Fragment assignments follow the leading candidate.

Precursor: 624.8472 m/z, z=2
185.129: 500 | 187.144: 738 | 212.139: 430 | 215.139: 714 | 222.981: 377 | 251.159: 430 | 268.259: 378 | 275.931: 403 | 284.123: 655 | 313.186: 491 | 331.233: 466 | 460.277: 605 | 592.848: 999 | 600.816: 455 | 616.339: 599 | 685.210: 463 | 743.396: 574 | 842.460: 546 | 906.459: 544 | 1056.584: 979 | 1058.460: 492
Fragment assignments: y3 at 331.233 | y4 at 460.277 | y8 at 906.459 | y7-CH4SO at 743.396 | y8-CH4SO at 842.460 | b2-H2O at 212.139 | precursor-CH4SO^2 at 592.848 | precursor-NH3^2 at 616.339
Assignment: KTLVM[+15.9949]AEEALK (confidence 90%)
Molecular formula: C54H97N13O18S
Mass error: +0.3 ppm
Cleavages seen: 3 of 10
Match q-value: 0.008
Order not fixed by the main ion series: K1-L3, V4-E7, A9-K11

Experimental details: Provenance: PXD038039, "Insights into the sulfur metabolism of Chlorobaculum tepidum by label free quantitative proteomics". Sample: Chlorobaculum tepidum TLS. The sample: material: extracellular sulfur globules; time: 40 hours post incubation. Proteins were digested with trypsin. Fragmentation used: HCD.